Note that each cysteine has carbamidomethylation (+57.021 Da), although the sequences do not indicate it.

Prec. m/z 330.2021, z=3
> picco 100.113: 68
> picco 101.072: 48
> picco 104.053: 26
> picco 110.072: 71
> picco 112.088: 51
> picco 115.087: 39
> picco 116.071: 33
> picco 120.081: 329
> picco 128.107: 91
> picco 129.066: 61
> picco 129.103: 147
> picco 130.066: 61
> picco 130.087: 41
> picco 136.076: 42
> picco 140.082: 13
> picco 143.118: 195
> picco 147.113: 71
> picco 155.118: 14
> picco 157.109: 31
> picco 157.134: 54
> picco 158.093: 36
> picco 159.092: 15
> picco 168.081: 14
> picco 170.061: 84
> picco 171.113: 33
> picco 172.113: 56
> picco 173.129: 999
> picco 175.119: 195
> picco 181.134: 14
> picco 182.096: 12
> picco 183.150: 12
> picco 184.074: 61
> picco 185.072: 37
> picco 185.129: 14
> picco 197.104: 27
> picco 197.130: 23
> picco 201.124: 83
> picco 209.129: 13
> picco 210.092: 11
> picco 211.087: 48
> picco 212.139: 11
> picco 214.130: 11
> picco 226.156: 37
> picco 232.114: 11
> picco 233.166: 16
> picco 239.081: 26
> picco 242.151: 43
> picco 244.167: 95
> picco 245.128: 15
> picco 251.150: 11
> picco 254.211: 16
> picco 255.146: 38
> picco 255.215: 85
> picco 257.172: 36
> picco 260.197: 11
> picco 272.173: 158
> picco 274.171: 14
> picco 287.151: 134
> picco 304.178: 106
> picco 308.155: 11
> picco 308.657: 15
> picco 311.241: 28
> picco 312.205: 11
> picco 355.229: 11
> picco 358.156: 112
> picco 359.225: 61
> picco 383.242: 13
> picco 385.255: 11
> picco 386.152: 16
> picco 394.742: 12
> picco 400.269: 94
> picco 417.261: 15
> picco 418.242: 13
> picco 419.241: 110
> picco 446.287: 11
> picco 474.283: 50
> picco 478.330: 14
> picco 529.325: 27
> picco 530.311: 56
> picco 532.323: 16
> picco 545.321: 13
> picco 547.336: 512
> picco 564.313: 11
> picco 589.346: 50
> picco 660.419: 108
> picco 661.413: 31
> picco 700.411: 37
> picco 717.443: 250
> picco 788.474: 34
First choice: SLAGLFRPK (99%)
Molecular formula: C46H77N13O11 | Theoretical neutral mass: 987.5866 Da | Mass error: -2.1 ppm | Cleavages seen: 7 of 8 | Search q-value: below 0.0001 | Neutral mass: 987.584 Da | Order taken from the database: S1-L2
Annotated peaks:
101.072 int(AG-CO)
112.088 imm R-NH3
120.081 imm F
129.066 int(AG)
129.103 y1-H2O
130.087 y1-NH3
143.118 int(GL-CO)
147.113 y1
157.134 int(LA-CO)
171.113 int(GL)
173.129 a2
185.129 int(LA)
201.124 b2
226.156 y2-H2O
242.151 int(LAG)
244.167 y2
274.171 y4++
304.178 int(FR)
359.225 y6++
383.242 y3-NH3
394.742 y7++
400.269 y3
417.261 int(LFR)
474.283 int(GLFR)
529.325 y4-H2O
530.311 y4-NH3
547.336 y4
589.346 b6
660.419 y5
700.411 y6-NH3
717.443 y6
788.474 y7

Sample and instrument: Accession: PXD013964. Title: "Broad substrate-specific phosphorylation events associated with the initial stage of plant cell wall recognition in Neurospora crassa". The biological source of the sample is Neurospora crassa. The sample: strain: FGSC 2489; genotype: wild type; medium: Vogel's salts, pre-grown on 2% sucrose; treatment: D-xylose; dose: 2 mM; time: 2 minute. Proteins were digested with trypsin. Acquisition instrument: Q Exactive.